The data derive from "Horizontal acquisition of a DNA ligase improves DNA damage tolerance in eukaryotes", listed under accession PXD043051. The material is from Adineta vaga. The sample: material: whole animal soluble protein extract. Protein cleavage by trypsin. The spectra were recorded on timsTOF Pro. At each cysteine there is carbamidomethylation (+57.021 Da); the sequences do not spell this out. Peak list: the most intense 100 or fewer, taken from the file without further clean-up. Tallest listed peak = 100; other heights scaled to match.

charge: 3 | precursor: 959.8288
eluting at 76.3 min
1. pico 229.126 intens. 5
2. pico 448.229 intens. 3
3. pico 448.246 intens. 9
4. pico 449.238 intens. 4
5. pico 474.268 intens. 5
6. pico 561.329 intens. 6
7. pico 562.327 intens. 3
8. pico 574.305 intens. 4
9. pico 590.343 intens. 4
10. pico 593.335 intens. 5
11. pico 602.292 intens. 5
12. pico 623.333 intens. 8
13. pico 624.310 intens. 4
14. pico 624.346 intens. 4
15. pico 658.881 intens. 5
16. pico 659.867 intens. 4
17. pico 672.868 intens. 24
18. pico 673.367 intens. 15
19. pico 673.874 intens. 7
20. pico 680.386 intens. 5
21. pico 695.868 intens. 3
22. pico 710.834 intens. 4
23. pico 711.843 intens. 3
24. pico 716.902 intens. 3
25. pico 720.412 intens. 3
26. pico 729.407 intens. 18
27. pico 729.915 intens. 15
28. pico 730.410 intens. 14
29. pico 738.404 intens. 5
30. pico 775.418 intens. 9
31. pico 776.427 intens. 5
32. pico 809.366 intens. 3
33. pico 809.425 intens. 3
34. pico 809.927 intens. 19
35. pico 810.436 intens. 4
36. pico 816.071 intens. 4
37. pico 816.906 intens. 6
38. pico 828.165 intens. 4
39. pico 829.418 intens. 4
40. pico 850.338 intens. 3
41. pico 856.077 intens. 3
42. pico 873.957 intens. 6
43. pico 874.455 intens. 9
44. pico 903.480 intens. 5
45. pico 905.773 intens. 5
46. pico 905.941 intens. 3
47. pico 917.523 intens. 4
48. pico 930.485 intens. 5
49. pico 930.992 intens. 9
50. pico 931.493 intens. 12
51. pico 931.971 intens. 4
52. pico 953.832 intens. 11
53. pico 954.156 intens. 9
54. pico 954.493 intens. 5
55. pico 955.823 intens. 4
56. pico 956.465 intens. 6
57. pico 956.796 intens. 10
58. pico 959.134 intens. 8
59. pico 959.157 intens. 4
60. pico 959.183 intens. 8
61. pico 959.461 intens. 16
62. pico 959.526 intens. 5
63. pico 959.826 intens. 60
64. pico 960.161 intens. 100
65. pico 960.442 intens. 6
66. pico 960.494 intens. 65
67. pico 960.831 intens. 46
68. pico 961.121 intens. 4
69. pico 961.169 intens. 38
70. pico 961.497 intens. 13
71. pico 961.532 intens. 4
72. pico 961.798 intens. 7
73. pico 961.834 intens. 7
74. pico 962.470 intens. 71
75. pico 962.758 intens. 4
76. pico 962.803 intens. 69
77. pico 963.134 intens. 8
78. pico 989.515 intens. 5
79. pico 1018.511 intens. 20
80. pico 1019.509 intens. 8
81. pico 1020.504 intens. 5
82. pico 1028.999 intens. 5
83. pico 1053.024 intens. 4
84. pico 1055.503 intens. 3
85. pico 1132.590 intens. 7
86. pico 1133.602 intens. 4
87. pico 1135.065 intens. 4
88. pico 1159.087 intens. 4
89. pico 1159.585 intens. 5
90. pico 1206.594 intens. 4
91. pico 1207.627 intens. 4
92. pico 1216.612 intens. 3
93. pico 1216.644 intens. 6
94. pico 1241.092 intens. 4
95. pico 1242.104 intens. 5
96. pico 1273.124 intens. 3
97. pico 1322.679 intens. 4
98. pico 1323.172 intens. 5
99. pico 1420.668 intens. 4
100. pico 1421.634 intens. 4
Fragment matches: 448.246 [y4]; 561.329 [y5]; 775.418 [y7]; 903.480 [y8]; 1018.511 [y9]; 1420.668 [y12]; 710.834 [y12++]; 816.906 [y14++]; 593.335 [b5]; 917.523 [b8]; 623.333 [b11++]; 672.868 [b12++]; 729.407 [b13++]; 809.425 [b14++]; 873.957 [b15++]; 930.485 [b16++]; 1159.087 [b20++]; 1273.124 [b22++]; 1322.679 [b23++]; 720.412 [b13-H2O++]; 1206.594 [b21-H2O++]; 953.832 [p-H2O+++]; 959.826 [p+++]; 562.327 [y5 13C]; 673.367 [b12++ 13C]; 673.874 [b12++ 13C2]; 729.915 [b13++ 13C]; 730.410 [b13++ 13C2]; 776.427 [y7 13C]; 874.455 [b15++ 13C]; 930.992 [b16++ 13C]; 931.493 [b16++ 13C2]; 960.161 [p+++ 13C]; 960.494 [p+++ 13C2]; 960.831 [p+++ 13C3]; 1019.509 [y9 13C]; 1020.504 [y9 13C2]; 1159.585 [b20++ 13C]; 1323.172 [b23++ 13C]
Proposed peptide: EVVKHPQVEQAVLCEIDQDVIDVSK [confident]
Error: +1.9 ppm; Cleavages seen: 14 of 24; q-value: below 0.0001; Observed mass: 2876.465 Da; Residues whose order the peaks leave open: E1-H5, P6-V8, E9-A11, D19-V20, S24-K25